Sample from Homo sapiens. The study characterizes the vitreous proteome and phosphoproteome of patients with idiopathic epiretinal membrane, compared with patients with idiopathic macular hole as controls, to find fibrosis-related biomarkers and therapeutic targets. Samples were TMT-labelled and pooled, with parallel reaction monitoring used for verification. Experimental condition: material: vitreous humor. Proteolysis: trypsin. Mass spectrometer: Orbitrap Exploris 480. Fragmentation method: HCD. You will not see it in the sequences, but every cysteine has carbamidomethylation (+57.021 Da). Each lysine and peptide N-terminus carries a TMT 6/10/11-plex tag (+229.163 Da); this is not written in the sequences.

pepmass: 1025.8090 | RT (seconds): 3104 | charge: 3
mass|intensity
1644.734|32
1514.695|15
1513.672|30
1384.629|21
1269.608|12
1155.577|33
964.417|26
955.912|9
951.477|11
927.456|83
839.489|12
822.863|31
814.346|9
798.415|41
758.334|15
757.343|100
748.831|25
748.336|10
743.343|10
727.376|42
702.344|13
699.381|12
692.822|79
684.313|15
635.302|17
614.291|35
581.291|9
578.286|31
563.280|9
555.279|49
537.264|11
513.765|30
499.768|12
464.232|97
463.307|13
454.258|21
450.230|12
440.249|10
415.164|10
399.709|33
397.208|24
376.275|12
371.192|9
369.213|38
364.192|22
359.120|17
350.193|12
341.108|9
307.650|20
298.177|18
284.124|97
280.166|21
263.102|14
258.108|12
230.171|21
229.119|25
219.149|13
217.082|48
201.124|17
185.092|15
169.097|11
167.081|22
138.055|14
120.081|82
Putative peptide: SHCIAEVENDEMPADLPSLAADFVES 0.90
Chemical formula: C128[13C]4H204N31[15N]O48S2
Error: -0.0 ppm
Matched intensity: 85%
Bond coverage: 12 of 25
From protein: Albumin (ALB, P02768)
Location: 311-336
Peptide ends: one end was not made by the enzyme
Residues the ladder does not order: S1-H2, P13-D15, L16-S26
Fragment annotation:
120.081 imm F
167.081 PS-H2O internal
169.097 PA internal
185.092 PS internal
201.124 SL internal
217.082 y2-H2O
229.119 EV internal
230.171 whole tag
258.108 AAD internal
263.102 DF internal
280.166 LPS-H2O internal
284.124 PAD internal
298.177 LPS internal
307.650 b3++
341.108 END-H2O internal
359.120 END internal
364.192 b4++
369.213 PSLA internal
371.192 LAAD internal
397.208 PADL internal
399.709 b5++
415.164 MPAD internal
440.249 PSLAA internal
454.258 b2
464.232 b6++
513.765 b7++
555.279 PSLAAD internal
578.286 b8++
581.291 PADLPS internal
614.291 b3
635.302 b9++
684.313 b10-NH3++
692.822 b10++
699.381 a4
727.376 b4
748.336 b11-H2O++
748.831 b11-NH3++
757.343 b11++
798.415 b5
814.346 b12-NH3++
822.863 b12++
927.456 b6
955.912 b15-NH3++
964.417 b15++
1269.608 b9
1384.629 b10
1513.672 b11